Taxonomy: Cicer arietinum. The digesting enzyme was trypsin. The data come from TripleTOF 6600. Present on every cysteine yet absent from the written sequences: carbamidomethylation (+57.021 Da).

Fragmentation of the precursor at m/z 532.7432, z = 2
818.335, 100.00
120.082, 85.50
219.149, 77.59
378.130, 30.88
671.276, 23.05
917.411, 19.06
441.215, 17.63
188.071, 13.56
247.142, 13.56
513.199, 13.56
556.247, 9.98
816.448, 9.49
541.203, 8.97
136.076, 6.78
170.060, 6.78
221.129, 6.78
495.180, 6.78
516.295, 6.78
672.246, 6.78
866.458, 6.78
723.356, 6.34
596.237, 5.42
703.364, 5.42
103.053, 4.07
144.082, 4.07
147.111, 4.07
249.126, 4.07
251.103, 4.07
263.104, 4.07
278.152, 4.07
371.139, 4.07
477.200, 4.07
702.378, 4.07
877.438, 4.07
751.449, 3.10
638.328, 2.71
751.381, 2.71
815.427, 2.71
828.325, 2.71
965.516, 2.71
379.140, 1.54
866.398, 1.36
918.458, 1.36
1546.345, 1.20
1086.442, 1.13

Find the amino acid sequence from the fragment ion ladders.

The 2+ precursor ion, m/z 532.7432, has neutral mass 1063.472 Da.

y series, read from the C-terminus, starting from water plus a proton (19.018):
y1 147.111: +128.093 = K
y2 278.152: +131.041 = M
y3 441.215: +163.063 = Y
y4 556.247: +115.032 = D
y5 671.276: +115.029 = D
y6 818.335: +147.059 = F
y7 917.411: +99.076 = V
What is left from the last y ion to MH+: 147.07 = F

Assigned peptide FVFDDYMK, theoretical mass 1063.468 Da.

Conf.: confident
Marked peaks:
y6 818.335
Imm-F 120.082
a2 219.149
FDD internal 378.130
y5 671.276
y7 917.411
y3 441.215
b2 247.142
y4 556.247
Imm-Y 136.076
y1 147.111
FD internal 263.104
y2 278.152